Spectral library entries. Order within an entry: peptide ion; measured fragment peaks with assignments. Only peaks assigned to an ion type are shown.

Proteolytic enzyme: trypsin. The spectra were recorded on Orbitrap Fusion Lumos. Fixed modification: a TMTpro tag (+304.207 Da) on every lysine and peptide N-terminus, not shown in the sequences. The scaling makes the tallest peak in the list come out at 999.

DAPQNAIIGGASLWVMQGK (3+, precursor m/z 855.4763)
159.091, 145 <immonium W>
258.160, 78 <int(WV-CO)>
286.154, 79 <int(WV)>
297.154, 52 <int(APQ)>
299.171, 56 <int(NAI)>
305.213, 66 <whole tag>
340.161, 76 <int(PQN)>
387.203, 58 <int(SLW)>
420.240, 117 <b1>
451.319, 275 <y1>
491.277, 461 <b2>
508.340, 999 <y2>
618.383, 59 <y3-H2O>
619.373, 166 <y3-NH3>
636.398, 489 <y3>
716.388, 318 <b4>
750.412, 32 <y4-NH3>
767.439, 870 <y4>
830.429, 176 <b5>
866.507, 416 <y5>
873.474, 64 <a6>
901.468, 713 <b6>
986.560, 50 <a7>
1014.551, 631 <b7>
1052.586, 294 <y6>
1127.635, 245 <b8>
1165.670, 58 <y7>
1184.658, 75 <b9>
1241.677, 50 <b10>
1252.703, 58 <y8>
1312.714, 66 <b11>
1381.742, 55 <b12-H2O>
1399.745, 52 <b12>
1437.780, 75 <y11>
1494.809, 42 <b13-H2O>
1495.816, 43 <b13-NH3>
1512.832, 41 <b13>
1550.863, 35 <y12>
Assignment confidence: 99%

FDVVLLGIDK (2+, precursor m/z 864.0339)
305.214, 352 <whole tag>
424.286, 82 <a1>
451.319, 999 <y1>
452.282, 226 <b1>
566.349, 250 <y2>
567.306, 821 <b2>
666.377, 628 <b3>
679.426, 117 <y3>
736.452, 754 <y4>
765.446, 780 <b4>
849.536, 306 <y5>
850.538, 309 <a5>
878.527, 641 <b5>
879.532, 694 <b5+i>
962.620, 256 <y6>
963.623, 357 <a6>
991.615, 295 <b6>
992.618, 339 <b6+i>
1048.641, 135 <b7>
1061.687, 158 <y7>
1062.691, 160 <y7+i>
1160.758, 90 <y8>
Assignment confidence: 99%

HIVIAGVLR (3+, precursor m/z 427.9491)
110.071, 21 <immonium H>
158.092, 22 <y1-NH3>
175.119, 84 <y1>
185.164, 45 <int(IV-CO)>
213.160, 29 <int(IV)>
221.640, 160 <b1^2>
228.134, 36 <int(AGV)>
242.150, 27 <int(IAG)>
271.176, 82 <y2-NH3>
278.182, 133 <b2^2>
288.202, 16 <y2>
305.214, 47 <whole tag>
327.716, 58 <b3^2>
341.218, 52 <int(VIAG)>
370.244, 13 <y3-NH3>
384.259, 11 <b4^2>
387.271, 16 <y3>
414.278, 169 <a1>
442.273, 999 <b1>
444.292, 144 <y4>
498.303, 27 <y5-NH3>
515.329, 376 <y5>
527.363, 30 <a2>
555.356, 187 <b2>
611.386, 16 <y6-NH3>
628.413, 430 <y6>
654.425, 54 <b3>
727.481, 219 <y7>
840.566, 23 <y8>
Assignment confidence: 99%

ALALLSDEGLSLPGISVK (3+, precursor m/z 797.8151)
155.082, 66 <int(PG)>
203.066, 59 <int(SD)>
245.077, 66 <int(DE)>
268.165, 96 <int(LPG)>
298.139, 52 <int(LSD-H2O)>
302.099, 73 <int(DEG)>
316.150, 53 <int(LSD)>
332.109, 69 <int(SDE)>
355.197, 58 <int(SLPG)>
376.251, 77 <b1>
389.131, 92 <int(SDEG)>
451.320, 494 <y1>
452.793, 365 <y6^2>
489.336, 140 <b2>
550.389, 226 <y2>
560.372, 380 <b3>
637.420, 502 <y3>
673.456, 999 <b4>
750.502, 98 <y4>
786.539, 547 <b5>
807.523, 163 <y5>
873.572, 209 <b6>
904.576, 930 <y6>
988.597, 204 <b7>
1117.639, 88 <b8>
1174.665, 199 <b9>
1287.746, 45 <b10>
1288.754, 68 <b10+i>
1356.768, 100 <b11-H2O>
1374.786, 47 <b11>
Assignment confidence: 99%

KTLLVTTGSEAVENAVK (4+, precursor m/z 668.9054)
186.087, 32 <int(NA)>
199.071, 38 <int(SE-H2O)>
217.082, 29 <int(SE)>
226.082, 43 <int(EN-H2O)>
229.118, 32 <int(VE)>
244.092, 39 <int(EN)>
297.118, 31 <int(ENA-H2O)>
305.213, 45 <whole tag>
315.129, 49 <int(ENA)>
343.161, 26 <int(VEN)>
451.319, 999 <y1>
476.327, 174 <b3^2>
532.869, 457 <b4^2>
550.387, 685 <y2>
582.403, 736 <b5^2>
621.424, 189 <y3>
623.921, 104 <b6-H2O^2>
632.927, 438 <b6^2>
674.445, 113 <b7-H2O^2>
683.450, 168 <b7^2>
702.955, 97 <b8-H2O^2>
711.961, 256 <b8^2>
735.467, 180 <y4>
746.472, 308 <b9-H2O^2>
755.477, 273 <b9^2>
810.992, 207 <b10-H2O^2>
819.998, 479 <b10^2>
846.505, 78 <y5-H2O>
855.516, 615 <b11^2>
864.509, 111 <y5>
905.049, 66 <b12^2>
946.545, 15 <y6-NH3>
951.650, 21 <b3>
969.570, 18 <b13^2>
970.074, 29 <b13^2+i>
1064.732, 29 <b4>
1163.798, 43 <b5>
1264.853, 18 <b6>
Assignment confidence: 99%